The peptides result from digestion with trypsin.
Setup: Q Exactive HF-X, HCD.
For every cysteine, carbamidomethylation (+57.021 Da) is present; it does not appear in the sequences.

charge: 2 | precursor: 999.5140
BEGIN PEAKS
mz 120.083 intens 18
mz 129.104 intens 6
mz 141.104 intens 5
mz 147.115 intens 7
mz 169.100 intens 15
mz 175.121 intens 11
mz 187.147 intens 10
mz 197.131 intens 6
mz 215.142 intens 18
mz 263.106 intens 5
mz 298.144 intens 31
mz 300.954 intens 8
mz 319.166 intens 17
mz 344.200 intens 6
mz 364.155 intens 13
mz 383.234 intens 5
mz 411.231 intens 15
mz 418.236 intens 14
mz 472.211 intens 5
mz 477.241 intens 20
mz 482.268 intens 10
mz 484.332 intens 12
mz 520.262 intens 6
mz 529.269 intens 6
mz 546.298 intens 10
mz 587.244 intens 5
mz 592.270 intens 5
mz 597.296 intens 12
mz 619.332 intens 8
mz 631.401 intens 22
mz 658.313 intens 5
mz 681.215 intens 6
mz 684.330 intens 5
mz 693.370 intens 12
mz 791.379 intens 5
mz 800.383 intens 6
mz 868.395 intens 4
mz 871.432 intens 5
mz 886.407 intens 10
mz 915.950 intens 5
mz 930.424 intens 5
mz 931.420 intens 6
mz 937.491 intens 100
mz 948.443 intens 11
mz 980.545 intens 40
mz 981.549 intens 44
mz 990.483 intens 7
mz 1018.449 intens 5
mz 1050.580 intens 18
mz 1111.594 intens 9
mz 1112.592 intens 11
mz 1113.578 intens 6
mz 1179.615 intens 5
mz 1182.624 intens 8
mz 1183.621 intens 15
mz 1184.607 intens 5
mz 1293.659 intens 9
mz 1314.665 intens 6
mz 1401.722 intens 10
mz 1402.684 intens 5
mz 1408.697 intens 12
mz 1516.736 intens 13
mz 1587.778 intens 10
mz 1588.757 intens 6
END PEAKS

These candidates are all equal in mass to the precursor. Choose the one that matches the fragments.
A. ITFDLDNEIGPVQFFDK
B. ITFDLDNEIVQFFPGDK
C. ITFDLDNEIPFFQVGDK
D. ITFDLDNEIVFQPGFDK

ITFDLDNEIPFFQVGDK, choice C. Matches among the b and y ions: 11 for A, 10 for B, 13 for C and 9 for D.

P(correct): 99%
Fragment matches: 120.083 -> immonium F, 129.104 -> y1-18, 147.115 -> y1, 187.147 -> a2, 197.131 -> b2-18, 215.142 -> b2, 263.106 -> FD internal, 319.166 -> y3, 344.200 -> b3-18, 364.155 -> TFD internal, 418.236 -> y4, 472.211 -> LDNE internal, 477.241 -> b4, 520.262 -> PFFQ internal, 529.269 -> y5-17, 546.298 -> y5, 619.332 -> PFFQV internal, 693.370 -> y6, 931.420 -> b8-17, 937.491 -> y8, 948.443 -> b8, 1050.580 -> y9, 1179.615 -> y10, 1293.659 -> y11, 1408.697 -> y12